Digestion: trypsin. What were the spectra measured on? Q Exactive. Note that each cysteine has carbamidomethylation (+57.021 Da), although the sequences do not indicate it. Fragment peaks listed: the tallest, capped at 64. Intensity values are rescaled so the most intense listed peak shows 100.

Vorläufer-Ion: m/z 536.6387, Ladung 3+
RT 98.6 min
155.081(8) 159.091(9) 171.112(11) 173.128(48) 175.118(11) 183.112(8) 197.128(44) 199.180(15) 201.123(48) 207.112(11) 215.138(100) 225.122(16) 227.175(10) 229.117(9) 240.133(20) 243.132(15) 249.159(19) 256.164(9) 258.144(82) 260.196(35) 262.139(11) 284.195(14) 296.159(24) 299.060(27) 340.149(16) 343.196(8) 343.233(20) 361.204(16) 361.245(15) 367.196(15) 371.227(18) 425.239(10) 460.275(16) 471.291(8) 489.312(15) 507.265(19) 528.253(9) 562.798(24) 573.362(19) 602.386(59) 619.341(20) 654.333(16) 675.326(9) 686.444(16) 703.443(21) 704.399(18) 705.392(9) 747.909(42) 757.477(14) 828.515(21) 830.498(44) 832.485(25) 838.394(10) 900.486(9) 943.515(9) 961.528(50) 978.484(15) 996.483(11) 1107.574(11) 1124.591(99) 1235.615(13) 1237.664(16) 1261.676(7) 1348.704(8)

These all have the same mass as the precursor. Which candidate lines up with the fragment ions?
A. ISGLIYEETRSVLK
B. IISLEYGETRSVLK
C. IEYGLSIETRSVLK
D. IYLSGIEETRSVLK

Select A (ISGLIYEETRSVLK). Matches among the b and y ions: 14 for A, 6 for B, 6 for C and 6 for D.

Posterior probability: 99%
Peak labels:
  260.20 y2
  703.44 y6
  832.49 y7
  961.53 y8
  1124.59 y9
  562.80 y9++
  1237.66 y10
  619.34 y10++
  704.40 y12++
  747.91 y13++
  201.12 b2
  258.14 b3
  371.23 b4
  1348.70 b12
  215.14 y4-NH3++
  943.52 y8-H2O
  183.11 b2-H2O
  240.13 b3-H2O
  173.13 a2
  343.23 a4
  171.11 int. GL
  199.18 int. LI-CO
  227.18 int. LI
  284.20 int. GLI